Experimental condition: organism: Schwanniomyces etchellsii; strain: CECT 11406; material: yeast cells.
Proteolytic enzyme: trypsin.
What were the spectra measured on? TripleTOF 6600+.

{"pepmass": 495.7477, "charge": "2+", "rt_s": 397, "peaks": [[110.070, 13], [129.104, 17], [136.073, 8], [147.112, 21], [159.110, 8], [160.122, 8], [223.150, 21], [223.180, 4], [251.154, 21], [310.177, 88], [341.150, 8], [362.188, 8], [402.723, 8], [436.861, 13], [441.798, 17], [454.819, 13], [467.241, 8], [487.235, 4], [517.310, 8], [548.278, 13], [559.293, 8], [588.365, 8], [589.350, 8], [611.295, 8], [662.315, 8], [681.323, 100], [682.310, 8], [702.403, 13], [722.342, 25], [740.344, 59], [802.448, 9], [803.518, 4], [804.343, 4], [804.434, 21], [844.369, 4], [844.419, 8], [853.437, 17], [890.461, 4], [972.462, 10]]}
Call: HIESVDYK
Probability: 99%
PTMs: none | Molecular formula: C44H67N11O15 | Intensity explained: 64% | Precursor neutral mass: 989.481 Da | Order not shown by the fragments: S4-D6
Explained peaks: 681.323 = b6, 310.177 = y2, 740.344 = y6, 722.342 = y6-H2O, 147.112 = y1, 251.154 = b2, 853.437 = y7, 129.104 = y1-H2O, 110.070 = imm H, 548.278 = b5-H2O, 136.073 = imm Y, 362.188 = b3-H2O, 611.295 = y5, 844.369 = b7, 487.235 = parent-NH3^2